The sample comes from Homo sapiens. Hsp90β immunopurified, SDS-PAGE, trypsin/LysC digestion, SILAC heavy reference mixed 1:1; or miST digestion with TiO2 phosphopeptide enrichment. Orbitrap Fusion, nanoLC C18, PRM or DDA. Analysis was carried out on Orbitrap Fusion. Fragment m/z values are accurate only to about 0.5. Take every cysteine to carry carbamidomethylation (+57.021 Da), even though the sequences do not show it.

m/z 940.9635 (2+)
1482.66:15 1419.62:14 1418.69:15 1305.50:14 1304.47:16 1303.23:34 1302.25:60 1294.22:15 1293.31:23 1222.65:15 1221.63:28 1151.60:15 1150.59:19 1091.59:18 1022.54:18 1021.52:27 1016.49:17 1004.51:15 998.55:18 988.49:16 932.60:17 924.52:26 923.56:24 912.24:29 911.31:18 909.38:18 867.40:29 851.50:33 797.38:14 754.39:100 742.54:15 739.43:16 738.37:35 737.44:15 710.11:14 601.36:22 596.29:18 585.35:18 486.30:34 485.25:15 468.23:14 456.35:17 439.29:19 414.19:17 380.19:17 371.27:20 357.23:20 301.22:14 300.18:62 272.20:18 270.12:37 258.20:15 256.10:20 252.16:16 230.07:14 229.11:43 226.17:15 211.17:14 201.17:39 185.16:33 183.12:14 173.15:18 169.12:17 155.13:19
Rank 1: VEAVNM(+15.99)AEGIIHDTETK(+8.01)
Estimated confidence: 0.99
Modifications: oxidation on M6 and a heavy SILAC label on K17
Theoretical neutral mass: 1879.9077 Da
Precursor mass error: +2.5 ppm
Share of listed intensity explained: 38%
Backbone bonds with an ion: 12 of 16
Neutral mass: 1879.912 Da
Ion assignments:
  155.13 y1
  201.17 a2
  211.17 b2-H2O
  229.11 b2
  256.10 y2
  272.20 a3
  300.18 b3
  371.27 a4
  468.23 y4-H2O
  485.25 a5
  486.30 y4
  601.36 y5
  738.37 y6
  739.43 y6 isotope
  851.50 y7
  1004.51 y9-NH3
  1021.52 y9
  1022.54 y9 isotope
  1150.59 y10
  1151.60 y10 isotope
  1221.63 y11
  1222.65 y11 isotope
  1482.66 y13